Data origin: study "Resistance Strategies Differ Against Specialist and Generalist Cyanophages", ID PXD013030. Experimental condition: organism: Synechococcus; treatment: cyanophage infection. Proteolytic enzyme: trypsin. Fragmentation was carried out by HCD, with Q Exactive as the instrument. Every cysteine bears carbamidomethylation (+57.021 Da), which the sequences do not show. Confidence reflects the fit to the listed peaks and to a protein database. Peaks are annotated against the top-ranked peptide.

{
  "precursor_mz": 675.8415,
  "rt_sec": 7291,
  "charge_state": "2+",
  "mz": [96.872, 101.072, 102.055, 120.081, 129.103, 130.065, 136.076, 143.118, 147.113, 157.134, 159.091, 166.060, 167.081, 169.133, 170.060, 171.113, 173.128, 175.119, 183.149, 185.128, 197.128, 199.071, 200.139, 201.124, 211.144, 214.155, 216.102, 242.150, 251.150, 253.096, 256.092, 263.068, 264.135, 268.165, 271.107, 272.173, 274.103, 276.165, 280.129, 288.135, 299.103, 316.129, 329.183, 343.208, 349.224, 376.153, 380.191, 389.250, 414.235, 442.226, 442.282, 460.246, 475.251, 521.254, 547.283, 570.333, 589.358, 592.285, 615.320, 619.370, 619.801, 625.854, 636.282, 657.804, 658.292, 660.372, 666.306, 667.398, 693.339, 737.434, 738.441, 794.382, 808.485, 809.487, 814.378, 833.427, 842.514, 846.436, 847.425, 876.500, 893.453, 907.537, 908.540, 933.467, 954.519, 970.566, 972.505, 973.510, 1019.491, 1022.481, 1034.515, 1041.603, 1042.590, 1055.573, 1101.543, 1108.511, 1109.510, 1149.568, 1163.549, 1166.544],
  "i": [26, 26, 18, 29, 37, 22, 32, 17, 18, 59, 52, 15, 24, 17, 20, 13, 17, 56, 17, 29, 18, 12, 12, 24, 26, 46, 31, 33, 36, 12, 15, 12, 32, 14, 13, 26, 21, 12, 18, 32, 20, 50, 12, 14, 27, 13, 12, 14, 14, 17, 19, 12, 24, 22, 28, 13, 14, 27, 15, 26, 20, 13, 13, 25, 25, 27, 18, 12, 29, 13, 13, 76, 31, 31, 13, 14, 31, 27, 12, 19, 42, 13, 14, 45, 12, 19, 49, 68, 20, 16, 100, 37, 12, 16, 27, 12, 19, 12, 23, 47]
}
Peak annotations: y1 = 175.12, y5 = 521.25, y6 = 592.29, y7 = 693.34, y8 = 794.38, y9 = 893.45, y10 = 1022.48, y11 = 1109.51, y12 = 1166.54, b2 = 185.13, b3 = 242.15, b4 = 329.18, a2 = 157.13, a3 = 214.16, int GSE-H2O = 256.09, int GSE = 274.10, imm E = 102.06
Proposed peptides:
1) ALGSEVTTAMSGAR (very strong, 99%)
PTMs: none | Elemental formula: C54H95N17O21S | Theoretical neutral mass: 1349.6609 Da | Precursor mass error: +5.6 ppm | Intensity explained: 23% | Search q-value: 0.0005 | Order not fixed by the main ion series: A1-L2, M10-A13